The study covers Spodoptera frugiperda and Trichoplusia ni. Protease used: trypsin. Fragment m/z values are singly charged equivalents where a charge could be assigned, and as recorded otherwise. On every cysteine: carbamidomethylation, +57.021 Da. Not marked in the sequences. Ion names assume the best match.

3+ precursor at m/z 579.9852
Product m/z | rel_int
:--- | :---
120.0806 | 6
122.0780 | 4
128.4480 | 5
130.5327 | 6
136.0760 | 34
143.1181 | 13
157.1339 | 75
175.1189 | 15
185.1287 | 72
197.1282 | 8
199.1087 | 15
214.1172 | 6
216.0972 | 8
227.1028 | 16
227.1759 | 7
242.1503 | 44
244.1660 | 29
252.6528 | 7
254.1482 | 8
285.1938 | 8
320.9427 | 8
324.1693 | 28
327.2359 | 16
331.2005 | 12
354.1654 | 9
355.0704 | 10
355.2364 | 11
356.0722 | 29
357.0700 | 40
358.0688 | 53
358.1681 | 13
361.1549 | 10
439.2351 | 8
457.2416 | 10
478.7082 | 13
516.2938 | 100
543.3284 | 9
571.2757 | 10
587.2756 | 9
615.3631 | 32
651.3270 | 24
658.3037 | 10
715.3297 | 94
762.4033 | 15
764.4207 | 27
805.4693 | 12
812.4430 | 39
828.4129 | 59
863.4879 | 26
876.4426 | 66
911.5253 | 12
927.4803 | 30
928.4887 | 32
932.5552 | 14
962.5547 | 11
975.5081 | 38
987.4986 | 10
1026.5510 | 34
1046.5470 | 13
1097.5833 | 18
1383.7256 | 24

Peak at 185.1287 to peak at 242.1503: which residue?
Spacing 57.0216 -> glycine (G), residue mass 57.0215.

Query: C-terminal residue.
R = arginine.

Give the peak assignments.
175.1189 (y1 +R); 587.2756 (y5); 658.3037 (y6 +A); 715.3297 (y7 +G); 358.1681 (y7++); 828.4129 (y8 +L); 927.4803 (y9 +V); 1026.5510 (y10 +V); 1097.5833 (y11 +A); 1383.7256 (y15); 185.1287 (b2 +LA); 242.1503 (b3 +G); 355.2364 (b4 +L); 651.3270 (y7-CH4SO); 764.4207 (y8-CH4SO); 863.4879 (y9-CH4SO); 962.5547 (y10-CH4SO); 157.1339 (a2); 214.1172 (internal AAA); 216.0972 (internal SGA); 928.4887 (y9 isotope)

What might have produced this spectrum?
- LAGLSGAAAVVLGAM[Oxidation]GAHR - confident

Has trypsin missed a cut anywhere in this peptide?
None were missed.